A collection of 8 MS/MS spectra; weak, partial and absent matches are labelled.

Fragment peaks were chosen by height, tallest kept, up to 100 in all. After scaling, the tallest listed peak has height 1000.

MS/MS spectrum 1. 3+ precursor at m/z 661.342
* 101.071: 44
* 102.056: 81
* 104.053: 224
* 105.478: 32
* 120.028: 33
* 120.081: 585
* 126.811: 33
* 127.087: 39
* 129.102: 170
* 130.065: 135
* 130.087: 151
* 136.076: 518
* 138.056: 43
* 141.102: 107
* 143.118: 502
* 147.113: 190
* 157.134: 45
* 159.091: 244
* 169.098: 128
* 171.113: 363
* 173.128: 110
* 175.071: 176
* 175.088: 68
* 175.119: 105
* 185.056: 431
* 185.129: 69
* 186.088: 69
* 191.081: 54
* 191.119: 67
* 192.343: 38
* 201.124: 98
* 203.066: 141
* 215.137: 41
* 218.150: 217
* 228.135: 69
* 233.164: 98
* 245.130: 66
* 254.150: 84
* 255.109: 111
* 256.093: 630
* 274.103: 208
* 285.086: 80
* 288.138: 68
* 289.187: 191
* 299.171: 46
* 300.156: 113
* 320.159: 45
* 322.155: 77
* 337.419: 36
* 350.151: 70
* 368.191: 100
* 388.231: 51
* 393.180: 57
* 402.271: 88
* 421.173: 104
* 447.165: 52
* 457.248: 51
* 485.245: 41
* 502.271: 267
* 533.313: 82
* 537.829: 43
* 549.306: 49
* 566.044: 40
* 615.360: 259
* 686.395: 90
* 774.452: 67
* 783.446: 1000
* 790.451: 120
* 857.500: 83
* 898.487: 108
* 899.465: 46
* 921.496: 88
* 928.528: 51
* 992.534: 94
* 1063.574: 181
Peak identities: y1 +K (147.113), y2 +A (218.150), y3 +A (289.187), y4 +I (402.271), y5 +M(ox) (549.306), y7 +QL (790.451), y8 +M (921.496), y9 +A (992.534), y10 +A (1063.574), b2 +DS (203.066), b3 +A (274.103), b4 +F (421.173), y1-18 (129.102), y1-17 (130.087), y2-17 (201.124), y9-64 (928.528), b2-18 (185.056), b3-18 (256.093), a2 (175.071), a4 (393.180), internal-LNA (299.171), internal-QLM(ox)I (502.271), immonium Q (101.071), immonium M (104.053), immonium F (120.081)
Interpretation: DSAFLNASLAAMQLM(ox)IAAK
Posterior probability: 0.75
Alternatives: DSAFLNASLAAM(ox)QLMIAAK (prob. 0.25)
Source protein: Putative NAD(P)H nitroreductase YodC (yodC, P81102)

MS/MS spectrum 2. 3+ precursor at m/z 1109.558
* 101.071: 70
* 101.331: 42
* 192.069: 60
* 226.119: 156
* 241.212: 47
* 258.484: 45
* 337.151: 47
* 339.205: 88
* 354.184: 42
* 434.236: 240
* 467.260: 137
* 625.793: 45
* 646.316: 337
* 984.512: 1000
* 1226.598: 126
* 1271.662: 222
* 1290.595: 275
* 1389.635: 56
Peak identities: y4 (434.236), y6 +PD (646.316), y10 (984.512), y13 +SSL (1271.662), b12 (1389.635), internal-QP (226.119), internal-PQL (339.205), internal-QPQL (467.260), immonium Q (101.071)
Interpretation: SYQPQSQQQSVQPQLQSISSLPAGIPDGTTR
Posterior probability: 0.60

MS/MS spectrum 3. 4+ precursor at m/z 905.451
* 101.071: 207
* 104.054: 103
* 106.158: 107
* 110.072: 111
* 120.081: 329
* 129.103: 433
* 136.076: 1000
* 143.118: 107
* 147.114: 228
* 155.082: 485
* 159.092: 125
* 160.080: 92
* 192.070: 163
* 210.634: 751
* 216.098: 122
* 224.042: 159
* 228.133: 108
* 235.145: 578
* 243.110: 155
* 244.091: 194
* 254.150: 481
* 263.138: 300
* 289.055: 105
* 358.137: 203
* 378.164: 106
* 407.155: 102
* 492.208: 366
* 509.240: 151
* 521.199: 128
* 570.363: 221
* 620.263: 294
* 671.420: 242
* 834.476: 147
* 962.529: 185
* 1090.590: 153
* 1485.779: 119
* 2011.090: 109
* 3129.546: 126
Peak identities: y1 +K (147.114), y5 (570.363), y6 +T (671.420), y7 +Y (834.476), y8 +Q (962.529), y9 +Q (1090.590), b2 +VY (263.138), b3 +D (378.164), b4 +N (492.208), b5 +Q (620.263), y1-18 (129.103), a2 (235.145), internal-PG (155.082), internal-TN (216.098), internal-NL (228.133), internal-PGV (254.150), internal-DNQ (358.137), internal-YDNQ (521.199), immonium Q (101.071), immonium M (104.054), immonium H (110.072), immonium F (120.081), immonium Y (136.076), immonium W (159.092)
Interpretation: VYDNQPGVMTNSPDFIWHVTNLQQYTGIRPK
Posterior probability: 0.90
Mods: none
Source protein: Penicillin V acylase (yxeI, P54948)

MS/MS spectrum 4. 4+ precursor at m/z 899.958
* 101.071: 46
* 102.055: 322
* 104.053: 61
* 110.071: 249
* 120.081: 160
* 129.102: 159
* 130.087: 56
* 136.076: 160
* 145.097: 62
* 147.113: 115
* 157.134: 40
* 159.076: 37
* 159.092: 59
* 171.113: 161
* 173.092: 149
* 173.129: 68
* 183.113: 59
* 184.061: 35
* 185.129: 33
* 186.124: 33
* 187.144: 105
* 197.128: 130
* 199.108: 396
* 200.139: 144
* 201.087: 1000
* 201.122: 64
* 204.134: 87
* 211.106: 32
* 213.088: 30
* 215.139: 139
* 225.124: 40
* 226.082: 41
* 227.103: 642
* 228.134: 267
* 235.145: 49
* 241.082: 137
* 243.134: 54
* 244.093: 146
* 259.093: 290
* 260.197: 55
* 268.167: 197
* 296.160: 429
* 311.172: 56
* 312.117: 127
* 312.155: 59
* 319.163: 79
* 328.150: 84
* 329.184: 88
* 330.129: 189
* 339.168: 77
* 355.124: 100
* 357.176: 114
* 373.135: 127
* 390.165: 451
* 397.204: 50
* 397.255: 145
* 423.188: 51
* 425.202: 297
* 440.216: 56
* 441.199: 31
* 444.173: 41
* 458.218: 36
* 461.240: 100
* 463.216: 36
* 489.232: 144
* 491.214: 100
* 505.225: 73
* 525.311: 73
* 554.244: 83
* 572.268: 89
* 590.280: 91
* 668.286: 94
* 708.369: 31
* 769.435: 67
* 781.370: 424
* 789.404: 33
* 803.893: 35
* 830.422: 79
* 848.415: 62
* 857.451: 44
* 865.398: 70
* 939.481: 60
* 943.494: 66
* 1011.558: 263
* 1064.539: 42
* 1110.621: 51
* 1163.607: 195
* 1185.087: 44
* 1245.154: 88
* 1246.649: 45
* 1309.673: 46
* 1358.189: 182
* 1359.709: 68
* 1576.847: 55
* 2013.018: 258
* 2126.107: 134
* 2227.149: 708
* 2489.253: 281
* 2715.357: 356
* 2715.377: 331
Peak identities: y1 +K (147.113), y2 +L (260.197), y3 +H (397.255), y4 +Q (525.311), y6 +MI (769.435), y8 +IE (1011.558), y9 +V (1110.621), y14 (1576.847), y15^2 +H (857.451), y18 +DIA (2013.018), y19 +I (2126.107), y20 +T (2227.149), y21^2 +V (1163.607), y22 +Y (2489.253), y22^2 (1245.154), y22^3 (830.422), y23^2 +E (1309.673), y24 +P (2715.377), y24^2 (1358.189), y25^3 +T (939.481), b2 +(pyro)-QL (225.124), b3 +A (296.160), b4 +E (425.202), b5 +E (554.244), b6 +N (668.286), b7 +L (781.370), y1-18 (129.102), y1-17 (130.087), b8-17 (865.398), a2 (197.128), a3 (268.167), a4 (397.204), internal-LA-28 (157.134), internal-AV (171.113), internal-AE-28 (173.092), internal-VT-28 (173.129), internal-VT-18 (183.113), internal-LA (185.129), internal-LT-28 (187.144), internal-TP (199.108), internal-NL-28 (200.139), internal-AE (201.087), internal-VT (201.122), internal-LT (215.139), internal-EN-18 (226.082), internal-PE (227.103), internal-NL (228.134), internal-EE-18 (241.082), internal-IE (243.134), internal-EN (244.093), internal-EE (259.093), internal-NLT-18 (311.172), internal-AEE-18 (312.117), internal-TPE (328.150), internal-NLT (329.184), internal-AEE (330.129), internal-ENL-18 (339.168), internal-EEN-18 (355.124), internal-ENL (357.176), internal-EEN (373.135), internal-PEY (390.165), internal-AEEN (444.173), internal-PEYV (489.232), internal-TPEY (491.214), internal-PEYVT (590.280), immonium Q (101.071), immonium E (102.055), immonium M (104.053), immonium H (110.071), immonium Y (136.076)
Interpretation: (pyro)-QLAEENLTPEYVTIDIAHGHSNAVIEMIQHLK
Posterior probability: 0.99
Mods: cyclisation to pyroglutamate on the N-terminus
Source protein: GMP reductase (guaC, O05269)

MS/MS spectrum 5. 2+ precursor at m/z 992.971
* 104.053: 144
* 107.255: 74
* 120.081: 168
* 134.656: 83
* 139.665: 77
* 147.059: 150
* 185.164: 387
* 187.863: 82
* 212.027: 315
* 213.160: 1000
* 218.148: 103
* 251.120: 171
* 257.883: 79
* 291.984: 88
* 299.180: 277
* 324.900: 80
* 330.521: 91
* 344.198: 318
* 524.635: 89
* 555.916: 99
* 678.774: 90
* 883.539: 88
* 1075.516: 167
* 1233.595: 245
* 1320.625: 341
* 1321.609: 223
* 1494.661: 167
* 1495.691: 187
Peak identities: y2 +AK (218.148), y10 (1075.516), y12 +GT (1233.595), y13 +S (1320.625), y14 +C[+71.0371] (1494.661), b2 +VL (213.160), b3 +M (344.198), a2 (185.164), immonium M (104.053), immonium F (120.081)
Interpretation: VLMFC[+71.0371]SGTGTAEEQELAK
Posterior probability: 0.90
Source protein: Uncharacterized protein YwjG (ywjG, P06629)

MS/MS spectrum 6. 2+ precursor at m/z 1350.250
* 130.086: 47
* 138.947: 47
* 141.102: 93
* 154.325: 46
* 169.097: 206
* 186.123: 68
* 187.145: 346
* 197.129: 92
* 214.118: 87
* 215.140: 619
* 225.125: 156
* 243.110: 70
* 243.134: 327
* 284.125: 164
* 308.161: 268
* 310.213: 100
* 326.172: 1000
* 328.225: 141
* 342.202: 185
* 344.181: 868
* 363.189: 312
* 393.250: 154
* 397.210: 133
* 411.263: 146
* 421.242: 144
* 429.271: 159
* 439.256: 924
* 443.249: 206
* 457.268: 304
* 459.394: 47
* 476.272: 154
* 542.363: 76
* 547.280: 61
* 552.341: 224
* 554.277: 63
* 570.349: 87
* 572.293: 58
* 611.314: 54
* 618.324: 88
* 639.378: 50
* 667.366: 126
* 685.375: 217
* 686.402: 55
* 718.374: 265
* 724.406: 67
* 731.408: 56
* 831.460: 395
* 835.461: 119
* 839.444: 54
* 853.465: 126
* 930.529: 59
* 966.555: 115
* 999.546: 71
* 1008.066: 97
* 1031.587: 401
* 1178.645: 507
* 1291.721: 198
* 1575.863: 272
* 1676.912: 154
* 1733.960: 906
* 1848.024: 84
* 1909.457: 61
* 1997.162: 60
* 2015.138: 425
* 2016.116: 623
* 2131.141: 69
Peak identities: y3 +SEK (363.189), y4 +L (476.272), y6 +NQ (718.374), y7 +L (831.460), y8 +V (930.529), y9 +T (1031.587), y10 +F (1178.645), y11 +L (1291.721), y14 +GNL (1575.863), y15 +T (1676.912), y16 +G (1733.960), y19 +PAL (2015.138), y19^2 (1008.066), b2 +EL (243.134), b3 +T (344.181), b4 +I (457.268), b5 +L (570.349), b6 +D (685.375), b8 +PA (853.465), b9 +L (966.555), y1-17 (130.086), y19-17^2 (999.546), b2-18 (225.125), b3-18 (326.172), b4-18 (439.256), b5-18 (552.341), b6-18 (667.366), b8-18 (835.461), a2 (215.140), a4 (429.271), internal-PA-28 (141.102), internal-PA (169.097), internal-NQ (243.110), internal-DPA (284.125), internal-LTI-18 (310.213), internal-LTI (328.225), internal-ILD (342.202), internal-LDPA (397.210), internal-TILD (443.249)
Interpretation: ELTILDPALGTGNLLFTVLNQLSEK
Posterior probability: 0.99
Mods: none
Source protein: Uncharacterized protein YtxK (ytxK, P37876)

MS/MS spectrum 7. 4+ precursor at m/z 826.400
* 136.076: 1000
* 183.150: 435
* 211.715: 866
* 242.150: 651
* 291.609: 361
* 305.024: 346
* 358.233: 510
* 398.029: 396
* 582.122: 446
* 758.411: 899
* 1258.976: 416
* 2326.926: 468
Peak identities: y7 (758.411), b3 +GAL (242.150), immonium Y (136.076)
Interpretation: GALIGALAGNNEYINAEGTNEQTQDPSAQEVK
Posterior probability: 0.60

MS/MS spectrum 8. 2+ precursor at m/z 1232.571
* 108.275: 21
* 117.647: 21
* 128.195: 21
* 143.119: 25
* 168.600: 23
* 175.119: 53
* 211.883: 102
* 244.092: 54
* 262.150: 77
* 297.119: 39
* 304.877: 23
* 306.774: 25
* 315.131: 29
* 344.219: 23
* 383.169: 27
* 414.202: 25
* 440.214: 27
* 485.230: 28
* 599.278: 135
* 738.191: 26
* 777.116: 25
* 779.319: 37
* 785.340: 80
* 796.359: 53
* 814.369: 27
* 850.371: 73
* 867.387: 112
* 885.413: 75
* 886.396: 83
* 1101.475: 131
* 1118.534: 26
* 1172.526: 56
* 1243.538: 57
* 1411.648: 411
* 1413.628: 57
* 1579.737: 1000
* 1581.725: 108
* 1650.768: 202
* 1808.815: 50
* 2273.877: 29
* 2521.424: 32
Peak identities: y1 +R (175.119), y2 +S (262.150), y7 (785.340), y8 +T (886.396), y10 +SQ (1101.475), y11 +A (1172.526), y12 +A (1243.538), y14 +PA (1411.648), y16 +PA (1579.737), y17 +A (1650.768), y19 +SA (1808.815), b4 (414.202), b5 +A (485.230), b7 +GG (599.278), b10 +GSA (814.369), b11 +A (885.413), b10-18 (796.359), b11-18 (867.387), a2 (143.119), internal-NE (244.092), internal-NEA-18 (297.119), internal-NEA (315.131)
Interpretation: GLNEAGGGSAAPAPAAASQTGESSYSR
Posterior probability: 0.99
Mods: none
Source protein: Sulfite reductase [NADPH] flavoprotein alpha-component (cysJ, O32214)

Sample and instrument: The sample is from Bacillus subtilis subsp. subtilis str. 168. enzyme=trypsin. Acquisition was done on Q Exactive.